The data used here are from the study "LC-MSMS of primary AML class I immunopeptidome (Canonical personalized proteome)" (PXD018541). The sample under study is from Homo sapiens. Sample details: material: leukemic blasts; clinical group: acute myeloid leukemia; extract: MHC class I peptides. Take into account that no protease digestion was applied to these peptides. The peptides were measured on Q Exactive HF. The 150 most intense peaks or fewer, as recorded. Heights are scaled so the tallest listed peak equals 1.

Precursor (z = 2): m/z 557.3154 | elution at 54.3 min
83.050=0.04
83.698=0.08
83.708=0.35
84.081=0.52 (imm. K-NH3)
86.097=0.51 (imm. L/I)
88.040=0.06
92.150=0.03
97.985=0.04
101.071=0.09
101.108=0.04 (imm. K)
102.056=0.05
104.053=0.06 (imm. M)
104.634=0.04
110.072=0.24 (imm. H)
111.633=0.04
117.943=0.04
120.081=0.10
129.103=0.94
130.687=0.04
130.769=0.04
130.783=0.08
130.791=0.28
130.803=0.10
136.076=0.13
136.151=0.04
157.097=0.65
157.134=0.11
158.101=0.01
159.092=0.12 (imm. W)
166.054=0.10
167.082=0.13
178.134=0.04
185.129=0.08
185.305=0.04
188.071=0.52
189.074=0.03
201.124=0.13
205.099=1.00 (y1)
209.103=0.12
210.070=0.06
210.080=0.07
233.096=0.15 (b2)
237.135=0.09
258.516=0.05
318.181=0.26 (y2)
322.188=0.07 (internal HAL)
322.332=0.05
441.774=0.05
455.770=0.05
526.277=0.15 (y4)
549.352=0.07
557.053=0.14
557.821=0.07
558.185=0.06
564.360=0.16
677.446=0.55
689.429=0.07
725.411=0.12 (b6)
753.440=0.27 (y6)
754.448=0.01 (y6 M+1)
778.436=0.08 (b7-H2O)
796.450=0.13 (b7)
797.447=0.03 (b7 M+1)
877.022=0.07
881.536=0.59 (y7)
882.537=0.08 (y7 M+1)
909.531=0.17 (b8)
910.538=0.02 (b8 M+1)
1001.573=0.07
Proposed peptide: TMKKVHALW
Conf.: very strong, 99%
Formula: C52H84N14O11S | Calculated monoisotopic mass: 1112.6165 Da | Precursor mass error: -0.2 ppm | Matched intensity: 42% | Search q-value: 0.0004 | Protein match: Tissue factor pathway inhibitor (TFPI, P10646) | Position in protein: 4-12 | Observed mass: 1112.616 Da